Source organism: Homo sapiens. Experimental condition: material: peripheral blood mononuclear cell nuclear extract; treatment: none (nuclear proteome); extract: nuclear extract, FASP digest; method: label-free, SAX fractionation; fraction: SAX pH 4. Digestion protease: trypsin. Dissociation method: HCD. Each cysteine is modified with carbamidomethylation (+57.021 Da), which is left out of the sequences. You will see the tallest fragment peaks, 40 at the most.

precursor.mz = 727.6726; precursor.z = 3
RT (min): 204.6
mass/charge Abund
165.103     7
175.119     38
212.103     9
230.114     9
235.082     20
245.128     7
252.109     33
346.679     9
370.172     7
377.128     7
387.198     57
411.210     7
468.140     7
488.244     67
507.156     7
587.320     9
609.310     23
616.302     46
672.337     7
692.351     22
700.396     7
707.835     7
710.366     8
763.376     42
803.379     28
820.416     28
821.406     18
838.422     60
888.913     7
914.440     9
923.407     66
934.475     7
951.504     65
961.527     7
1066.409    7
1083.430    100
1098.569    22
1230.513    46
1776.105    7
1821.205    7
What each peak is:
| m/z | ion |
|---|---|
| 175.119 | y(1) |
| 212.103 | internal-TQ-18 |
| 230.114 | internal-TQ |
| 235.082 | b(2)-17 |
| 245.128 | internal-PF |
| 252.109 | b(2) |
| 346.679 | b(6)-18^2 |
| 370.172 | y(3)-17 |
| 387.198 | y(3) |
| 468.140 | internal-FCC |
| 488.244 | y(4) |
| 587.320 | internal-PFLTQ |
| 609.310 | b(5) |
| 616.302 | y(5) |
| 692.351 | b(6)-18 |
| 710.366 | b(6) |
| 763.376 | y(6) |
| 820.416 | b(7)-18 |
| 838.422 | b(7) |
| 888.913 | b(14)-18^2 |
| 923.407 | y(7) |
| 934.475 | b(8)-17 |
| 951.504 | b(8) |
| 1066.409 | y(8)-17 |
| 1083.430 | y(8) |
| 1098.569 | b(9) |
| 1230.513 | y(9) |
Proposed peptides:
- NHPFLTQLFCCFQTPDR [0.99]
Share of listed intensity explained: 87%; Bond coverage: 12 of 16; Protein: Protein kinase C eta type (PRKCH, P24723); Species: Homo sapiens; Observed mass: 2179.996 Da